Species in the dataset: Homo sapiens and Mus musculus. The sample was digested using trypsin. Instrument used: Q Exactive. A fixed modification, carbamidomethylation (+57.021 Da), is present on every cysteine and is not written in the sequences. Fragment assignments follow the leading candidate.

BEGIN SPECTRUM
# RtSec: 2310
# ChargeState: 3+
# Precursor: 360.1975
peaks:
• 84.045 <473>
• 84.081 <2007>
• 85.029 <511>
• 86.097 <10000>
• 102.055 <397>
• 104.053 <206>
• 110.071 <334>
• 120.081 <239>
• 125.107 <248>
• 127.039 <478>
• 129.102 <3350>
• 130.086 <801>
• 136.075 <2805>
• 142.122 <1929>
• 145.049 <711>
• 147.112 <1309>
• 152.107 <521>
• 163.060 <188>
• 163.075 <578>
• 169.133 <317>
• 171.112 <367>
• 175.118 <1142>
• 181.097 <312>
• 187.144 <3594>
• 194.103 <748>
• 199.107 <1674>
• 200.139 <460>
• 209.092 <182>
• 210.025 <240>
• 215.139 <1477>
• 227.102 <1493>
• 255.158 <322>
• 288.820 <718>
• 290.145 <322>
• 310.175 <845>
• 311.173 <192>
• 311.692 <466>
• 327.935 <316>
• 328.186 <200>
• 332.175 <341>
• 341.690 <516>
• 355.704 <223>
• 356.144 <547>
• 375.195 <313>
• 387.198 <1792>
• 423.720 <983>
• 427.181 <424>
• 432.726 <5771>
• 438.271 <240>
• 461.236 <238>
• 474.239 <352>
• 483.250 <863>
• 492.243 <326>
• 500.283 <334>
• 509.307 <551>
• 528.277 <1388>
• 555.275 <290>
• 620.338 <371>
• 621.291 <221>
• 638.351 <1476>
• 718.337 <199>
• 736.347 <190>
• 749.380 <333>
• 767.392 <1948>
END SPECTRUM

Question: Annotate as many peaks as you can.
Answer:
y1 +K	147.11
y2 +Y	310.18
y3 +K	438.27
y4 +A	509.31
y4++	255.16
y5 +E	638.35
y6 +E	767.39
y7++ +P	432.73
y7+++	288.82
y8++ +T	483.25
b2 +IT	215.14
y1-H2O	129.10
y1-NH3	130.09
y5-H2O	620.34
y6-H2O	749.38
y6-H2O++	375.20
y7-H2O++	423.72
a2	187.14
int(TP-CO)	171.11
int(TP-H2O)	181.10
int(TP)	199.11
int(AK)	200.14
int(PE-H2O)	209.09
int(PE)	227.10
int(PEE)	356.14
int(PEEA)	427.18
int(EAKY)	492.24
int(PEEAK)	555.28
int(PEEAKY)	718.34
imm(E-H2O)	84.05
imm(K-NH3)	84.08
imm(L/I)	86.10
imm(E)	102.06
imm(Y)	136.08

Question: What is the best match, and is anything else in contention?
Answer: {"ITPEEAKYK": "99%"}